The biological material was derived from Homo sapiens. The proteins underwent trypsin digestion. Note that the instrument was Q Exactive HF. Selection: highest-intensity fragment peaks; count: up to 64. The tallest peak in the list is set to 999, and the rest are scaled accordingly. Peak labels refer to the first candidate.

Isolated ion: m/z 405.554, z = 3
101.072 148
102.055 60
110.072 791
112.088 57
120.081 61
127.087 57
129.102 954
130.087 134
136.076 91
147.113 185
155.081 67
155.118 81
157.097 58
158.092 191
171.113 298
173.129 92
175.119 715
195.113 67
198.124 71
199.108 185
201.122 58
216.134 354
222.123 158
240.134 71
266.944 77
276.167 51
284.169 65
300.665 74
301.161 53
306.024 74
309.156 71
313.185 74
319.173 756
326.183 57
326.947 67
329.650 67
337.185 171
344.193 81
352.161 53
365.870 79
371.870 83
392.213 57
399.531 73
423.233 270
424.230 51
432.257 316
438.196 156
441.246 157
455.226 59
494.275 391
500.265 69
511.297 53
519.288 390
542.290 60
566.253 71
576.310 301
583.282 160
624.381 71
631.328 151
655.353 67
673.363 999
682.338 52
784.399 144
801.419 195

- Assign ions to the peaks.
  - y1, 175.119
- y3, 319.173
- y4, 432.257
- y5, 519.288
- y6, 576.310
- y7, 673.363
- y7++, 337.185
- y8, 801.419
- y11+++, 371.870
- b2, 199.108
- b5, 542.290
- y1-NH3, 158.092
- y3-H2O, 301.161
- y7-H2O, 655.353
- y8-NH3, 784.399
- y8-H2O++, 392.213
- y10-NH3++, 500.265
- a2, 171.113
- int(PG-CO), 127.087
- int(PG), 155.081
- int(SI-CO), 173.129
- int(SK-H2O), 198.124
- int(SI), 201.122
- int(SK), 216.134
- int(PSK), 313.185
- int(SKQ-H2O), 326.183
- int(SKQ), 344.193
- int(PSKQ), 441.246
- immonium Q, 101.072
- immonium R-NH3, 112.088

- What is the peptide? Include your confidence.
    TPSKQPGSIGSR - 99%